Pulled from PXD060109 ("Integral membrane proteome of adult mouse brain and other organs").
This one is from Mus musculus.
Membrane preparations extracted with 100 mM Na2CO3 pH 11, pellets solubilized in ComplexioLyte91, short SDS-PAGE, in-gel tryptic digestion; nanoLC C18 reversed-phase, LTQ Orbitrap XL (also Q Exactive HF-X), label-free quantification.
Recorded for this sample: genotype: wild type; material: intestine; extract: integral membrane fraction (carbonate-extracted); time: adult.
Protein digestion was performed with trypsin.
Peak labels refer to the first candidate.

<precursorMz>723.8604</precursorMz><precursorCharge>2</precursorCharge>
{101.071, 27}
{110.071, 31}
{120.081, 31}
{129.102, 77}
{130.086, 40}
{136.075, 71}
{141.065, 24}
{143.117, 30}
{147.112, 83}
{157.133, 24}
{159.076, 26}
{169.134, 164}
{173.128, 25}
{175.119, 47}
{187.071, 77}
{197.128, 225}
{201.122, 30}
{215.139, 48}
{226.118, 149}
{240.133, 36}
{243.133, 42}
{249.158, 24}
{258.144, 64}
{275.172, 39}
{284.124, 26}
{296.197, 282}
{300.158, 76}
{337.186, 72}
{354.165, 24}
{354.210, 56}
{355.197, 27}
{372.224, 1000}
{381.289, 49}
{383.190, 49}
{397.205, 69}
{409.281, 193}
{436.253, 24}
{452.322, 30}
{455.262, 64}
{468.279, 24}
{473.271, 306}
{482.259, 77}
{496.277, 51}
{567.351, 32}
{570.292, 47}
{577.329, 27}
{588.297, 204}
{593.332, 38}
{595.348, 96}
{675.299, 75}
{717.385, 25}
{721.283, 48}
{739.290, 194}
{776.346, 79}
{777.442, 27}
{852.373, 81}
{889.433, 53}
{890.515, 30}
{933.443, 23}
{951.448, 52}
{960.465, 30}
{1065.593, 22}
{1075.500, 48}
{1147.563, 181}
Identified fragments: y1+ (147.11), y2+ (275.17), y3+ (372.22), y4+ (473.27), y5+ (588.30), y6+ (739.29), y7+ (852.37), y8+ (951.45), y10+ (1147.56), b2+ (187.07), b3+ (300.16), b4+ (397.21), b5+ (496.28), b6+ (595.35), b10+ (1075.50), y1-H2O+ (129.10), y1-NH3+ (130.09), y2-NH3+ (258.14), y3-H2O+ (354.21), y3-NH3+ (355.20), y4-H2O+ (455.26), y5-H2O+ (570.29), y6-H2O+ (721.28), y8-H2O+ (933.44), b6-H2O+ (577.33), a2+ (159.08), a5+ (468.28), a6+ (567.35), internal PV-CO (169.13), internal PV (197.13), internal PQ (226.12), internal PVV (296.20), internal IPVV (409.28), internal PVVIC(triox)D (675.30), immonium Q (101.07)
Suggested sequence: ADIPVVIC(triox)DTPQK (highly likely)
Modifications: trioxidation on C8; Molecular formula: C61H103N15O23S; Precursor mass error: -0.7 ppm; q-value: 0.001; From protein: Long-chain-fatty-acid--CoA ligase 5 (Acsl5, Q8JZR0); Residues: 178-190; Species: Mus musculus; Measured neutral mass: 1445.706 Da